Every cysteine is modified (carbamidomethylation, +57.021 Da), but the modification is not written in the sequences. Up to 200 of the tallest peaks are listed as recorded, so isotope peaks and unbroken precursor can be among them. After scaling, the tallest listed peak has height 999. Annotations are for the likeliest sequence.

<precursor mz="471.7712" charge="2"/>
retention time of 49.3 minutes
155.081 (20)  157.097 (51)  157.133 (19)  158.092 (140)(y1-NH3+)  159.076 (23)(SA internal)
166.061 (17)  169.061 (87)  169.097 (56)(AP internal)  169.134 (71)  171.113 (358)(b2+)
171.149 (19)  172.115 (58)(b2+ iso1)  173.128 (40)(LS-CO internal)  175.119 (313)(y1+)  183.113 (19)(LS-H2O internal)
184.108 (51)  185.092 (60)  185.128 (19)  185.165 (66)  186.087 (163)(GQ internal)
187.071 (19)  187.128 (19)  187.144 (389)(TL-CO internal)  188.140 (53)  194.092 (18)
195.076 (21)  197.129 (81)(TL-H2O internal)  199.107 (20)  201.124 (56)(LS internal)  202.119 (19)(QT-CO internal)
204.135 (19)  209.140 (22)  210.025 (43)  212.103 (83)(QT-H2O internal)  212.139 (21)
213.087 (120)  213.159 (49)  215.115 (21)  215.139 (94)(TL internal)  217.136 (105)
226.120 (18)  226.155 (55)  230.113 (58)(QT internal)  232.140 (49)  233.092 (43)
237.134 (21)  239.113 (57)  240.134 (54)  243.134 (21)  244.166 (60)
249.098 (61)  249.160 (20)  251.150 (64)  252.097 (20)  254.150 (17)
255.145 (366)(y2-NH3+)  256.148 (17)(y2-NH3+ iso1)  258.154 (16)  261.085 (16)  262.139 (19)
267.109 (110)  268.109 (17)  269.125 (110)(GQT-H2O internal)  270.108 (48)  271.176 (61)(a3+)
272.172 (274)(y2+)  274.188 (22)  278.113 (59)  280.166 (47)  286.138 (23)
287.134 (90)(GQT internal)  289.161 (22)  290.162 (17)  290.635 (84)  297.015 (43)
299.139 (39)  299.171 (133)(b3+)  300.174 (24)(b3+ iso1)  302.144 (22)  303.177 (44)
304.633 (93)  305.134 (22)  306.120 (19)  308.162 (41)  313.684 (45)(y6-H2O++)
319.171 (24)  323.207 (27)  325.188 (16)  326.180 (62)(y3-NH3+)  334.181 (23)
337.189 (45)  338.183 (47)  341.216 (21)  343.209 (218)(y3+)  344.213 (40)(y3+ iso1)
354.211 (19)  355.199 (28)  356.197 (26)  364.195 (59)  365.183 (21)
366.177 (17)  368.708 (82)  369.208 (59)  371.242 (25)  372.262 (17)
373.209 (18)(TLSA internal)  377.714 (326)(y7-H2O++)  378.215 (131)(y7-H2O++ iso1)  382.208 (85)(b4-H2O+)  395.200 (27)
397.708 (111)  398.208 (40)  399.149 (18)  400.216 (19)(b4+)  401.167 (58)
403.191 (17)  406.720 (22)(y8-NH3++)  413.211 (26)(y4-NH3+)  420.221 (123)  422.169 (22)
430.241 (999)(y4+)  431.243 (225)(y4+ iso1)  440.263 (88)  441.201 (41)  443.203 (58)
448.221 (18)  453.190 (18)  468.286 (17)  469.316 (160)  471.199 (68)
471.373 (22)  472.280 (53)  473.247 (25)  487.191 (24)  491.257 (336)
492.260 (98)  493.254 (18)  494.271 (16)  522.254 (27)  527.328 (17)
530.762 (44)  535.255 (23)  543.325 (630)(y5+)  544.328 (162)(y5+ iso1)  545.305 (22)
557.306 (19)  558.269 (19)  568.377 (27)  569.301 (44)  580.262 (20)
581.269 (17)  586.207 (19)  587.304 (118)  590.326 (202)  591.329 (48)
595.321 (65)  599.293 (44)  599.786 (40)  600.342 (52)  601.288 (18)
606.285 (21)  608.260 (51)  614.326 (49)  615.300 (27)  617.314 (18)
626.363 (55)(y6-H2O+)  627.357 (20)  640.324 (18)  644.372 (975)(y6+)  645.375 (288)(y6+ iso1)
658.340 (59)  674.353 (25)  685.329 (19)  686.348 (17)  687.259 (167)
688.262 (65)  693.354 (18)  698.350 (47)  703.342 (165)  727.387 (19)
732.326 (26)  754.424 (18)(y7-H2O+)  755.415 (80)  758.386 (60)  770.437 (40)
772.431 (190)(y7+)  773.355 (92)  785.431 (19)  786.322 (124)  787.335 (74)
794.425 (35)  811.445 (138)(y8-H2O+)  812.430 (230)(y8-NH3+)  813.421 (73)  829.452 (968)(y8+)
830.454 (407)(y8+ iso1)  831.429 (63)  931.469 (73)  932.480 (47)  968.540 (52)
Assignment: IGQTLSAPR
Certainty: secure
Competing matches: none close
PTMs: none
Elemental formula: C40H71N13O13
Explained intensity: 57%
Backbone bonds with an ion: 8 of 8
Protein match: Molybdopterin molybdenumtransferase (moaA, Q5LRH5)
Position in protein: 138-146
Organism: Ruegeria pomeroyi
Observed mass: 941.528 Da
Residues whose order the peaks leave open: none
Apparently also in the isolation window: AVYNPTSDVPPKK/3 at m/z 472.59, with 372.262 y3+; 448.221 b4+; 469.316 y4+; 568.377 y5+; 770.437 y7+; 968.540 y9+

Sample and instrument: The study's record names Alteromonas macleodii and Ruegeria pomeroyi DSS-3. Conditions of this sample: strain: DSS-3; material: cells; medium: acetate. Digestion: trypsin. Run on Orbitrap Fusion.